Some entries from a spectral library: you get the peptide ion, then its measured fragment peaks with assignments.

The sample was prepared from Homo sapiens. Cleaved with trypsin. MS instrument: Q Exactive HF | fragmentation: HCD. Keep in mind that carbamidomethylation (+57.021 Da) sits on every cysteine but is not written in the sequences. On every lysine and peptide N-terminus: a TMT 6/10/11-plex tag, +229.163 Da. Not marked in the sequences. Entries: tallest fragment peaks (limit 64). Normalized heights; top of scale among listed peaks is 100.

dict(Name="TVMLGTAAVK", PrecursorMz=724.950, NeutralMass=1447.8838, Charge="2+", mzs=[110.072, 158.093, 169.097, 173.150, 175.119, 175.156, 176.160, 186.153, 188.160, 212.103, 219.147, 229.167, 230.170, 230.176, 231.116, 259.197, 273.212, 287.192, 301.151, 301.207, 303.223, 313.207, 331.218, 358.266, 376.276, 386.260, 402.292, 412.276, 429.303, 430.287, 475.344, 533.332, 546.382, 561.327, 617.419, 646.416, 674.411, 715.943, 718.466, 731.432, 757.478, 775.488, 788.454, 804.485, 814.470, 832.480, 836.404, 859.491, 875.523, 885.506, 888.572, 903.517, 956.546, 974.554, 1019.612, 1073.623, 1118.680, 1148.581, 1219.729, 1290.765, 1291.655, 1291.766, 1293.775, 1294.668], intensities=[7, 3, 3, 7, 6, 6, 11, 6, 11, 3, 2, 3, 100, 7, 2, 3, 3, 13, 4, 4, 20, 6, 58, 3, 59, 6, 17, 9, 3, 59, 26, 10, 23, 64, 16, 7, 21, 3, 9, 18, 2, 31, 6, 7, 7, 19, 4, 3, 3, 8, 15, 17, 3, 20, 14, 6, 6, 2, 3, 8, 3, 11, 8, 2], ann=["", "", "", "", "", "", "", "", "", "", "", "", "whole tag", "", "int(VM)", "", "", "", "int(GTAA)", "", "a1", "", "b1", "y1-H2O", "y1", "", "a2", "b2-H2O", "", "b2", "y2", "a3", "y3", "b3", "y4", "a4", "b4", "p-H2O++", "y5", "b5", "y6-H2O", "y6", "", "a6", "b6-H2O", "b6", "", "", "a7", "b7-H2O", "y7", "b7", "b8-H2O", "b8", "y8", "b9", "y9", "", "", "", "", "", "", ""])
How sure: 0.99

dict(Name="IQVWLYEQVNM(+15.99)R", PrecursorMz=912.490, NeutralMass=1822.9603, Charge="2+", mzs=[110.072, 112.087, 116.071, 120.081, 136.076, 158.092, 159.092, 173.150, 175.119, 176.160, 183.113, 186.153, 188.160, 198.087, 200.140, 228.134, 229.167, 230.170, 230.176, 241.130, 258.156, 273.212, 293.113, 301.207, 315.259, 338.146, 343.254, 355.173, 372.244, 376.276, 384.297, 414.214, 421.172, 443.318, 471.312, 542.386, 570.382, 599.326, 600.356, 728.368, 728.465, 756.460, 786.419, 869.544, 880.488, 880.990, 891.431, 899.504, 999.574, 1004.515, 1032.609, 1161.650, 1190.594, 1289.649, 1290.655, 1400.702, 1401.704, 1417.723, 1418.726, 1531.805, 1601.838, 1602.845, 1605.851, 1668.946], intensities=[20, 3, 3, 5, 14, 8, 7, 4, 22, 5, 4, 8, 7, 3, 4, 4, 4, 100, 14, 4, 4, 4, 5, 8, 26, 3, 34, 5, 8, 6, 4, 3, 4, 8, 55, 12, 23, 9, 4, 5, 5, 24, 5, 21, 6, 14, 6, 3, 3, 9, 5, 6, 12, 5, 6, 3, 3, 6, 9, 3, 3, 10, 9, 3], ann=["", "imm. R-NH3", "", "", "imm. Y", "y1-NH3", "imm. W", "", "y1", "", "", "", "", "", "int(QV-CO)", "int(QV)", "", "whole tag", "", "", "y2-CH4SO", "", "int(YE)", "", "a1", "", "b1", "", "", "", "", "int(QVW)", "int(YEQ)", "a2", "b2", "a3", "b3", "y5-CH4SO", "", "y6-CH4SO", "a4", "b4", "", "b5", "p-CH4SO++", "", "y7-CH4SO", "", "", "y8-CH4SO", "b6", "b7", "y9-CH4SO", "", "", "", "", "y11-CH4SO", "y11-CH4SO 13C", "", "", "", "", ""])
How sure: 0.99

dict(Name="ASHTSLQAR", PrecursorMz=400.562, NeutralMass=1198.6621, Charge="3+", mzs=[110.072, 111.056, 112.087, 114.067, 115.087, 116.071, 155.081, 155.118, 158.092, 161.092, 171.076, 173.129, 173.150, 175.119, 176.082, 176.160, 179.093, 182.092, 197.103, 209.342, 209.349, 225.098, 229.129, 230.170, 240.150, 242.150, 246.156, 249.148, 249.155, 263.153, 273.212, 284.161, 290.674, 299.679, 301.207, 304.671, 313.676, 325.184, 329.182, 334.190, 335.180, 339.178, 340.162, 348.188, 357.189, 358.228, 360.244, 370.229, 374.215, 376.276, 387.255, 388.239, 397.717, 449.233, 473.328, 474.332, 487.299, 497.303, 520.848, 525.298, 546.286, 574.331, 657.368, 675.378], intensities=[100, 11, 8, 3, 4, 7, 2, 2, 13, 3, 3, 10, 3, 30, 3, 2, 3, 3, 4, 7, 6, 5, 3, 31, 12, 5, 7, 3, 41, 8, 11, 4, 15, 4, 30, 6, 3, 4, 3, 12, 3, 6, 3, 14, 6, 3, 20, 9, 11, 4, 8, 45, 3, 2, 3, 4, 14, 8, 3, 6, 3, 23, 4, 13], ann=["imm. H", "", "imm. R-NH3", "", "", "", "", "", "y1-NH3", "", "", "", "", "y1", "", "", "", "", "int(SH-CO)", "", "", "int(SH)", "y2-NH3", "whole tag", "", "int(LQ)", "y2", "", "", "b3++", "a1", "", "", "", "b1", "b4-H2O++", "b4++", "", "int(SLQ)", "", "", "", "", "b5-H2O++", "b5++", "", "a2", "b2-H2O", "y3", "", "", "b2", "y7-H2O++", "", "", "", "y4", "a3", "", "b3", "", "y5", "y6-H2O", "y6"])
How sure: 0.99

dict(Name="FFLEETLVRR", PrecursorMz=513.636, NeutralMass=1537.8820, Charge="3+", mzs=[110.072, 112.087, 115.087, 116.071, 120.081, 157.109, 158.093, 175.119, 185.165, 187.144, 188.160, 190.086, 191.118, 192.115, 194.128, 213.087, 215.139, 219.113, 220.110, 222.123, 230.170, 230.176, 233.165, 239.150, 243.134, 254.161, 261.160, 267.149, 274.187, 297.167, 314.193, 322.714, 326.171, 342.129, 349.244, 376.276, 377.239, 387.235, 387.271, 413.262, 430.288, 470.309, 488.319, 496.312, 524.307, 526.346, 581.833, 599.351, 609.397, 617.361, 627.394, 637.391, 644.420, 691.386, 713.431, 738.439, 746.404, 756.436, 766.434, 842.473, 867.475, 885.478, 895.476, 998.564], intensities=[12, 13, 7, 6, 100, 6, 8, 74, 4, 16, 5, 5, 5, 5, 5, 4, 9, 4, 5, 5, 53, 4, 10, 7, 4, 6, 4, 4, 5, 8, 8, 17, 5, 5, 20, 6, 64, 8, 4, 20, 7, 4, 9, 22, 78, 14, 5, 4, 11, 5, 14, 34, 5, 5, 5, 8, 4, 9, 29, 6, 5, 8, 10, 5], ann=["", "imm. R-NH3", "", "", "imm. F", "y1-H2O", "y1-NH3", "y1", "", "int(TL-CO)", "", "", "", "", "", "", "int(TL)", "", "", "", "whole tag", "", "int(FL-CO)", "", "int(LE)", "", "int(FL)", "", "", "", "y2-NH3", "y5++", "", "", "a1", "", "b1", "y6++", "", "y3-NH3", "y3", "int(TLVR)", "", "a2", "b2", "y4-NH3", "y9++", "", "a3", "", "y5-NH3", "b3", "y5", "", "", "a4", "", "y6-NH3", "b4", "", "a5", "y7-NH3", "b5", "y8-NH3"])
How sure: 0.99